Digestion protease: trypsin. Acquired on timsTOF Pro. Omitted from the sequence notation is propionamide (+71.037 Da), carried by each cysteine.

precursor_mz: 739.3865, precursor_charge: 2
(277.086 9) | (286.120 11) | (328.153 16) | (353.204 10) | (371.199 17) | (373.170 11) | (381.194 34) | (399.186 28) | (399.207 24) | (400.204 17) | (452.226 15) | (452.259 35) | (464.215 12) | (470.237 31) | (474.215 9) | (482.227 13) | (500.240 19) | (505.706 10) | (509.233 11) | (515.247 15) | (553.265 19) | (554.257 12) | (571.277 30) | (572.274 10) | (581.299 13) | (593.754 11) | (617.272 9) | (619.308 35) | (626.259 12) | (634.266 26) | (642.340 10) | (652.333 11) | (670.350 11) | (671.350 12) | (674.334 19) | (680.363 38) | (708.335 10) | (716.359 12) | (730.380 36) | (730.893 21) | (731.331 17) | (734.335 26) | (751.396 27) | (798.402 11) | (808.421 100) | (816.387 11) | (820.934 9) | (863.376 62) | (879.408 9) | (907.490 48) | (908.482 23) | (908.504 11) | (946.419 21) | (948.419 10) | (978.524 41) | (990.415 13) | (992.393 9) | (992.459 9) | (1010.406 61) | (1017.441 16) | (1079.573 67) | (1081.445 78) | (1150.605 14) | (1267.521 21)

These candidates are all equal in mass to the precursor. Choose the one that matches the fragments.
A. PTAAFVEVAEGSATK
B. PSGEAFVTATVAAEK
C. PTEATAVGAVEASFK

The answer is PTEATAVGAVEASFK, option C.

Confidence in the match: 99%
Peak annotations: 328.15: b3 | 373.17: int EATA | 399.19: b4 | 452.26: y4 | 482.23: b5-18 | 500.24: b5 | 553.27: b6-18 | 571.28: b6 | 581.30: y5 | 652.33: b7-18 | 670.35: b7 | 680.36: y6 | 730.38: p-18^2+ | 751.40: y7 | 798.40: b9 | 808.42: y8 | 907.49: y9 | 978.52: y10 | 1079.57: y11 | 1150.61: y12